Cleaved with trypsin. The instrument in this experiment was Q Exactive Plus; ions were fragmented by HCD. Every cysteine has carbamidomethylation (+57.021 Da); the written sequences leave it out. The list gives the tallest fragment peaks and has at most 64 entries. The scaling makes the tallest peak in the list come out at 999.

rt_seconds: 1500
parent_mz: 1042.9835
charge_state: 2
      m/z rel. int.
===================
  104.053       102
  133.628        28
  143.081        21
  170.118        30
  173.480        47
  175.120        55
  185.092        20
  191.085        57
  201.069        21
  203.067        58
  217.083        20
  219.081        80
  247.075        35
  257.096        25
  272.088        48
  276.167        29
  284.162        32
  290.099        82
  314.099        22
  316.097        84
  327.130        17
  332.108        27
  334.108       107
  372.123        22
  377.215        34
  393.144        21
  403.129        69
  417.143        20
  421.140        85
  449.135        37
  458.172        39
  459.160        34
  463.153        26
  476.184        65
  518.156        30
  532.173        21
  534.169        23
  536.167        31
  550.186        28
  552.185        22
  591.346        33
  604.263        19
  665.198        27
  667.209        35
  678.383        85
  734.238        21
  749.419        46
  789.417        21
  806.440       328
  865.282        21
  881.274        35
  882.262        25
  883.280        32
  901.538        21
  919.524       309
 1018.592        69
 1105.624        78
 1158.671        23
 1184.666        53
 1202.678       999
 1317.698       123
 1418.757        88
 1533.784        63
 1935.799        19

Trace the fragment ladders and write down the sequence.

The precursor sits at m/z 1042.9835 with charge 2+, so the neutral mass is 2083.952 Da.

Start at 19.018 (water plus a proton) and follow the y series from the C-terminus:
y1 175.120: +156.102 = R
y2 276.167: +101.047 = T
y3 377.215: +101.048 = T
y 591.346: +214.131 = a gap that may be L/I + T (this step gives no order)
y 678.383: +87.037 = S
y 749.419: +71.036 = A
y 806.440: +57.021 = G
y 919.524: +113.084 = L/I
y 1018.592: +99.068 = V
y 1105.624: +87.032 = S
y 1202.678: +97.054 = P
y 1317.698: +115.020 = D
y 1418.757: +101.059 = T
y 1533.784: +115.027 = D
Last y ion to whole peptide (MH+): 551.18 = residues left unassigned

Reading from the N-terminal end, the b series starts at a proton (1.007):
b2 219.081: +218.074 = a gap that may be A + M(+15.99), or M + S (this step gives no order)
b3 334.108: +115.027 = D
b4 421.140: +87.032 = S
b5 552.185: +131.045 = M
b6 667.209: +115.024 = D
b8 883.280: +216.071 = a gap that may be D + T, or E + S (this step gives no order)

These steps get as far as {218.074}DSMDTDPSVLGAS{214.131}TTR, leaving the gaps open. L stands for leucine or isoleucine, which have the same mass.

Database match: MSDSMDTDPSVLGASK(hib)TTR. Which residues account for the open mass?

Gap 218.074 -> MS (218.073)
Gap 214.131 -> K(hib) (214.132)
Calculated mass 2083.940 Da; observed 2083.952 Da.

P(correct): 90%
Fragment annotation: y1 175.120 | y2 276.167 | y3 377.215 | y4 591.346 | y5 678.383 | y6 749.419 | y7 806.440 | y8 919.524 | y9 1018.592 | y10 1105.624 | y11 1202.678 | y12 1317.698 | y13 1418.757 | y14 1533.784 | b2 219.081 | b3 334.108 | b4 421.140 | b5 552.185 | b6 667.209 | b8 883.280 | y7-17 789.417 | y11-18 1184.666 | b2-18 201.069 | b3-18 316.097 | b4-18 403.129 | b5-18 534.169 | a2 191.085 | a4 393.144 | internal PS 185.092 | internal SD 203.067 | internal DT 217.083 | internal MD 247.075 | internal SDS-18 272.088 | internal PSV 284.162 | internal SDS 290.099 | internal DTD-18 314.099 | internal DTD 332.108 | internal DSMD 449.135 | internal MDTD 463.153 | M immonium 104.053